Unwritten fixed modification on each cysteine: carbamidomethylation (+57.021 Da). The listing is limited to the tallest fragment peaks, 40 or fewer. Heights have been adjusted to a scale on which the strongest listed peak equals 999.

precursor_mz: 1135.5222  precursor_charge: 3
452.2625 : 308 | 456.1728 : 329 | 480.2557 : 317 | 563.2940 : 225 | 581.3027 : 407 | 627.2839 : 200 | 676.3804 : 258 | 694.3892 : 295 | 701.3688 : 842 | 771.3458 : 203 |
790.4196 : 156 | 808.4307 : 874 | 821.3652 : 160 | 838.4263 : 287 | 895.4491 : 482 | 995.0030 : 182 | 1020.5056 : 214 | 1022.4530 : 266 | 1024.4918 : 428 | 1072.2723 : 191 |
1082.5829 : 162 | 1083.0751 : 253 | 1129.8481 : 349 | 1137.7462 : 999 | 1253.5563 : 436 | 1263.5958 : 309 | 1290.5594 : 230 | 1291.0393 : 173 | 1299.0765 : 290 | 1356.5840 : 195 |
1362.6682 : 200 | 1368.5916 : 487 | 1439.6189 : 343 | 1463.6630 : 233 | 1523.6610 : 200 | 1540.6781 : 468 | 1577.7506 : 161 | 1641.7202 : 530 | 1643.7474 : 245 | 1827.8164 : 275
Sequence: SLAAHTLNPDQDVSQWTTADNDEGHGNNQLR [high, 99%]
Precursor mass error: +1.0 ppm
Matched intensity: 76%
Bond coverage: 17 of 30
Protein's organism: Homo sapiens
Observed mass: 3403.545 Da
Order not shown by the fragments: S1-H5, P9-D10, Q11-D12, S14-Q15, N21-D22, G26-R31
Peak identities:
mz,ion
452.2625,a5
456.1728,int. PDQD
480.2557,b5
563.2940,b6-H2O
581.3027,b6
627.2839,y11++
676.3804,b7-H2O
694.3892,b7
701.3688,y6
790.4196,b8-H2O
808.4307,b8
821.3652,y15++
838.4263,y7
895.4491,y8
1020.5056,b10
1024.4918,y9
1129.8481,p-NH3+++
1253.5563,y11
1263.5958,b12
1290.5594,y23-NH3++
1299.0765,y23++
1362.6682,b13
1368.5916,y12
1439.6189,y13
1523.6610,y14-NH3
1540.6781,y14
1577.7506,b15
1641.7202,y15
1827.8164,y16

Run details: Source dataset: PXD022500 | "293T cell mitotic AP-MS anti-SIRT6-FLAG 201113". The sample was sourced from Homo sapiens. The sample: strain: HEK293T; material: cells; treatment: paclitaxel (mitotic arrest); time: mitosis; medium: DMEM with 10% fetal bovine serum; extract: anti-FLAG immunoprecipitation, in-gel digest. Proteins were proteolysed with trypsin. Mass spectrometer: Q Exactive HF. Fragmentation method: HCD.